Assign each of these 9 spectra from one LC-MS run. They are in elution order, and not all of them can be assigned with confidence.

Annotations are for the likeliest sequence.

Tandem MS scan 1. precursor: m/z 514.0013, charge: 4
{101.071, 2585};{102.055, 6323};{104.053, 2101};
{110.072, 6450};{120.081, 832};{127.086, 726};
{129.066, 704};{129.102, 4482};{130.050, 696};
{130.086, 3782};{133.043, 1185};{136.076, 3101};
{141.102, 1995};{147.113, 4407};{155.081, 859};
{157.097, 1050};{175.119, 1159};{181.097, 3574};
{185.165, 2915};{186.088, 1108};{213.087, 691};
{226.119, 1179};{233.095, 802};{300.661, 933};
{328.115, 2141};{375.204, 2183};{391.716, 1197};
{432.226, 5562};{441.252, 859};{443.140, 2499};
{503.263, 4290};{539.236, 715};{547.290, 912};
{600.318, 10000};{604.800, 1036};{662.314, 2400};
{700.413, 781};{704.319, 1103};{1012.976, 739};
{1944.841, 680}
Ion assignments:
mz,ion
147.113,y1
375.204,y3
432.226,y4
503.263,y5
600.318,y6
300.661,y6++
391.716,b6++
441.252,b7++
547.290,b9++
604.800,b10++
662.314,b11++
129.102,y1-H2O
130.086,y1-NH3
101.071,internal-AG-CO
127.086,internal-GP-CO
129.066,internal-AG
155.081,internal-GP
213.087,internal-PD
226.119,internal-PAG
328.115,internal-PDD
443.140,internal-PDDD
102.055,imm(E)
104.053,imm(M)
Matches: {"RKRPDEVPDDDEPAGPMK picked at isotope +1": 0.99}
Formula: C85H138N26O31S | Monoisotopic mass: 2050.9742 Da | Explained intensity: 68%

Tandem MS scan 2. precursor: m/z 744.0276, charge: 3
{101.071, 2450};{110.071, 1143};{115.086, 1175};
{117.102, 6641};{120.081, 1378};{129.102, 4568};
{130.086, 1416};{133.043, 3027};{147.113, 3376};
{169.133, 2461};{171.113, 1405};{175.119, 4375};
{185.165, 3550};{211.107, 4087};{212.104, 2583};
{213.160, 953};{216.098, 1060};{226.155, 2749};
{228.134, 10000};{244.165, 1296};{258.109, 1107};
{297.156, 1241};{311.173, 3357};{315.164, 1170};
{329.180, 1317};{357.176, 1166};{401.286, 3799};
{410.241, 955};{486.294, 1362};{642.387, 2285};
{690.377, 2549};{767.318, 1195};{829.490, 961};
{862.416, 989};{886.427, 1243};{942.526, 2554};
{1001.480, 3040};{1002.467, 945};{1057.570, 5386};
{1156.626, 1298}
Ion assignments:
mz,ion
175.119,y1
401.286,y3
690.377,y6
886.427,y17++
1001.480,y19++
228.134,b2
357.176,b3
211.107,b2-NH3
329.180,a3
101.071,imm(Q)
Matches: {"VQETSASAPNRPGEDSSDLIR picked at isotope +1": 0.90}
Formula: C90H149N29O37 | Monoisotopic mass: 2228.0669 Da | Explained intensity: 35%

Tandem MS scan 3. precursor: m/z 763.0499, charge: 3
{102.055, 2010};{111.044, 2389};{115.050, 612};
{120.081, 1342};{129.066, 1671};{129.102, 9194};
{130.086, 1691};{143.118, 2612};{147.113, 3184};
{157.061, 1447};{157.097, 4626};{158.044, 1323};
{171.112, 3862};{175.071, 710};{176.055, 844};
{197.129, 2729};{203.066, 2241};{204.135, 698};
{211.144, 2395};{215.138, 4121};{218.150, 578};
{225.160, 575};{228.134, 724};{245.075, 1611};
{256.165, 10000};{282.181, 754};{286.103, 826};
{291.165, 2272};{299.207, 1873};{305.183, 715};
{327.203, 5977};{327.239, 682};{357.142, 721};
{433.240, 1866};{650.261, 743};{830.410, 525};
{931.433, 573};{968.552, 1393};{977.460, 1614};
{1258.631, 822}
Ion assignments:
mz,ion
147.113,y1
218.150,y2
305.183,y3
433.240,y4
977.460,y9
1258.631,y12
157.097,b2
256.165,b3
327.203,b4
130.086,y1-NH3
129.102,a2
299.207,a4
115.050,internal-GG
143.118,internal-VA-CO
171.112,internal-VA
175.071,internal-DS-CO
203.066,internal-DS
245.075,internal-ED
282.181,internal-PAL
102.055,imm(E)
Matches: {"GVVAVDSTANGGPALGSREDQSAK picked at isotope +1": 0.45, "GVVAVDSTAN[Deamidated]GGPALGSREDQSAK": 0.45}

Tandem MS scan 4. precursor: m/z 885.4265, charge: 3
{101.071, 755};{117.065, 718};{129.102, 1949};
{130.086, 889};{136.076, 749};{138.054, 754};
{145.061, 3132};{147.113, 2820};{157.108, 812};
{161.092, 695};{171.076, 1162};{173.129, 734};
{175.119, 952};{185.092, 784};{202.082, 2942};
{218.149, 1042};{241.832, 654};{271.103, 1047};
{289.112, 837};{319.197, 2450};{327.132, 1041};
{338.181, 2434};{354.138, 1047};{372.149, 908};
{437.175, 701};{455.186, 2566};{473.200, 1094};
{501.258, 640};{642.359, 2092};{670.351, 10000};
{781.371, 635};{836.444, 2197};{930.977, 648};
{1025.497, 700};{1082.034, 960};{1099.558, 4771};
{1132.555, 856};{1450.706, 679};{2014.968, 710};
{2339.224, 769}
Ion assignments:
mz,ion
175.119,y1
338.181,y2
836.444,y6
930.977,y15++
1082.034,y18++
1132.555,y19++
145.061,b2
202.082,b3
289.112,b4
157.108,y1-H2O
271.103,b4-H2O
372.149,b5-H2O
473.200,b6-H2O
117.065,a2
101.071,imm(Q)
136.076,imm(Y)
Matches: {"SGGSTTSQSPLLETC[Carbamidomethyl]VPDRGREYR picked at isotope +1": 0.90}
Formula: C108H177N35O41S | Monoisotopic mass: 2652.2562 Da | Explained intensity: 34%

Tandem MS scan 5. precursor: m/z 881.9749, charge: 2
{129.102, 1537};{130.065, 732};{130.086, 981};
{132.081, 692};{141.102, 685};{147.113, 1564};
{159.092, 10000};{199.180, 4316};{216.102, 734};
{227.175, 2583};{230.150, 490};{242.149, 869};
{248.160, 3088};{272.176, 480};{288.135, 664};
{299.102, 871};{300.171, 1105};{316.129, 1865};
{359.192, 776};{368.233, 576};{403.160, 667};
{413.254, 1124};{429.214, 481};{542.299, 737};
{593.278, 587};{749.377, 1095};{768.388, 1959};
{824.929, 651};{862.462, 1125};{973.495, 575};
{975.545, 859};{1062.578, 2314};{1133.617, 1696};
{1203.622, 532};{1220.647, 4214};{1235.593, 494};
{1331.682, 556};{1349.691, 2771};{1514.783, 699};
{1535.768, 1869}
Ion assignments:
mz,ion
147.113,y1
248.160,y2
593.278,y5
749.377,y6
862.462,y7
975.545,y8
1062.578,y9
1133.617,y10
1220.647,y11
1349.691,y12
1535.768,y13
768.388,y13++
824.929,y14++
227.175,b2
413.254,b3
542.299,b4
1514.783,b13
129.102,y1-H2O
130.086,y1-NH3
230.150,y2-H2O
359.192,y3-H2O
1203.622,y11-NH3
1331.682,y12-H2O
199.180,a2
272.176,internal-LW-CO
288.135,internal-WE-CO
300.171,internal-LW
316.129,internal-WE
403.160,internal-WES
429.214,internal-LWE
159.092,imm(W)
Matches: {"ILWESASLLRSEETK picked at isotope +1": 0.99}
Formula: C78H128N20O26 | Monoisotopic mass: 1760.9309 Da | Explained intensity: 90%

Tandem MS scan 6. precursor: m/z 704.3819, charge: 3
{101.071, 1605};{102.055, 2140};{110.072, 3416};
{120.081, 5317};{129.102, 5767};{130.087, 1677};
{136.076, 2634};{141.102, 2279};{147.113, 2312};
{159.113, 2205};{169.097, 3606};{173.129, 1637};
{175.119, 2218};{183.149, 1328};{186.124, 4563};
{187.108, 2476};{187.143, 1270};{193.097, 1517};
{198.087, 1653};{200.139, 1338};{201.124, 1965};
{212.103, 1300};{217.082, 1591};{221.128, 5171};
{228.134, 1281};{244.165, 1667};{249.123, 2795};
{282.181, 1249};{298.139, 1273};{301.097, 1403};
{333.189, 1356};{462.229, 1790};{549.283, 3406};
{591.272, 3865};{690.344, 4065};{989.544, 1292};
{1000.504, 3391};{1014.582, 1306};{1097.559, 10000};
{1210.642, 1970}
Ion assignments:
mz,ion
175.119,y1
333.189,y3
462.229,y4
591.272,y5
690.344,y6
1000.504,y9
1097.559,y10
549.283,y10++
1210.642,y11
187.108,b2
1014.582,b9
169.097,b2-H2O
298.139,b3-H2O
159.113,a2
173.129,internal-SL-CO
201.124,internal-SL
212.103,internal-PN
217.082,internal-SE
102.055,imm(E)
Matches: {"VSESLSLK[Carbamidomethyl]LPPNVVEESAR": 0.25}

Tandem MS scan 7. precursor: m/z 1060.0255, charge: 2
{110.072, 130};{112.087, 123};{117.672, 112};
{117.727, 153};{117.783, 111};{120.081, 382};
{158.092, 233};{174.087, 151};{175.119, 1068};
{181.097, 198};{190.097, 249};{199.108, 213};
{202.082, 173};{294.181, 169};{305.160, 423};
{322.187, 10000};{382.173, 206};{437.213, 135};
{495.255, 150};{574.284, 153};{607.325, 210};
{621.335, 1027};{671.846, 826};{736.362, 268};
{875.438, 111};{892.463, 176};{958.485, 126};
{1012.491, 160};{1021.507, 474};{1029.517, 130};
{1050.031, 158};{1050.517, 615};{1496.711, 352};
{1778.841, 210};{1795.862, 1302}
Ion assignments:
mz,ion
175.119,y1
322.187,y2
437.213,y3
621.335,y5
736.362,y6
892.463,y7
1029.517,y8
607.325,y10++
671.846,y11++
958.485,y16++
202.082,b2
1496.711,b13
1795.862,b16
158.092,y1-NH3
305.160,y2-NH3
875.438,y7-NH3
1012.491,y8-NH3
382.173,b4-H2O
495.255,b5-H2O
1778.841,b16-NH3
174.087,a2
1050.517,p-NH3++
181.097,internal-PT-H2O
199.108,internal-PT
574.284,internal-PTLFD
110.072,imm(H)
112.087,imm(R-NH3)
120.081,imm(F)
Matches: {"NSPTLFDEALHRDLADFR picked at isotope +2": 0.99}
Formula: C93H141N27O30 | Monoisotopic mass: 2116.0338 Da | Explained intensity: 93%

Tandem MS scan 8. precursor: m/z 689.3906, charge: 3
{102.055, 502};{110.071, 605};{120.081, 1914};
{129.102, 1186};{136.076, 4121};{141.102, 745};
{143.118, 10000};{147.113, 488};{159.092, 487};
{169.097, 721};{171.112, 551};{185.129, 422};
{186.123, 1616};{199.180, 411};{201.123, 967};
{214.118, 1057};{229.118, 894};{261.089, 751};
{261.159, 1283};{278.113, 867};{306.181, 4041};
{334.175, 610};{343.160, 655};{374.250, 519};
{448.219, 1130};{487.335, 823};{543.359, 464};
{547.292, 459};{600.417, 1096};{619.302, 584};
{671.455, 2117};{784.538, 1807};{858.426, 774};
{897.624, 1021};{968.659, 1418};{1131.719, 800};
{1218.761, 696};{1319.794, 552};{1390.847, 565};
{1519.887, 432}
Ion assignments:
mz,ion
147.113,y1
374.250,y3
487.335,y4
600.417,y5
671.455,y6
784.538,y7
897.624,y8
968.659,y9
1131.719,y10
1218.761,y11
1319.794,y12
1390.847,y13
1519.887,y14
171.112,b1
334.175,b2
448.219,b3
547.292,b4
129.102,y1-H2O
143.118,a1
306.181,a2
185.129,internal-AL
186.123,internal-NV-CO
201.123,internal-VE-CO
214.118,internal-NV
229.118,internal-VE
278.113,internal-YN
343.160,internal-NVE
102.055,imm(E)
136.076,imm(Y)
Matches: {"[Carbamidomethyl]-LYNVEATSYALLALLARK": 0.85}
Formula: C95H156N24O27 | Monoisotopic mass: 2065.1572 Da | Explained intensity: 83%

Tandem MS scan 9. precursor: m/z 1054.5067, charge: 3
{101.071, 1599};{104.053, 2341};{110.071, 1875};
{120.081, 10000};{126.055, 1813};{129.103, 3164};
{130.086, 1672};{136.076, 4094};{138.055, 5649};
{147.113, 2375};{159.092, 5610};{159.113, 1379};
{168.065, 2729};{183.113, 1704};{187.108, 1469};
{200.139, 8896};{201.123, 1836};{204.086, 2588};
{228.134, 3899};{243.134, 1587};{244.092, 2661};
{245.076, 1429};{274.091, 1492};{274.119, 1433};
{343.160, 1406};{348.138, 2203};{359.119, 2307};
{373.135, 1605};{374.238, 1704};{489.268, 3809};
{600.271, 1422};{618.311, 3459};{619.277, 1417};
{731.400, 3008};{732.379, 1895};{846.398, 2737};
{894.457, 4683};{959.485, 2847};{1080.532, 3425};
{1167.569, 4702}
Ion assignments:
mz,ion
147.113,y1
374.238,y3
489.268,y4
618.311,y5
731.400,y6
894.457,y7
1080.532,y8
1167.569,y9
228.134,b2
343.160,b3
600.271,b5
846.398,b7
959.485,b8
129.103,y1-H2O
130.086,y1-NH3
200.139,a2
159.113,internal-SV-CO
183.113,internal-LS-H2O
187.108,internal-SV
201.123,internal-LS
243.134,internal-LE
244.092,internal-DQ
245.076,internal-DE
274.119,internal-SW
359.119,internal-DEN
373.135,internal-DQE
101.071,imm(Q)
104.053,imm(M)
120.081,imm(F)
136.076,imm(Y)
159.092,imm(W)
Matches: {"NIDQEFVLMFSVVDENLSWYLEDNIK picked at isotope +1": 0.50, "NIDQEFVLMFSVVDEN[Deamidated]LSWYLEDNIK": 0.45}

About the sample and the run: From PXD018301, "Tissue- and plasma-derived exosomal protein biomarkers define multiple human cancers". The study's record names Homo sapiens and Mus musculus. The study profiles the proteome of exosomes and exomeres from cancer cell lines, tissue explants, plasma and other bodily fluids to find pan-exosome markers and cancer-specific exosomal protein biomarkers. The sample: strain: Pan02 (pancreatic cancer cell line); material: exosomes from cell culture supernatant; extract: sequential ultracentrifugation, tryptic digest. The digesting enzyme was trypsin. The method of fragmentation was HCD.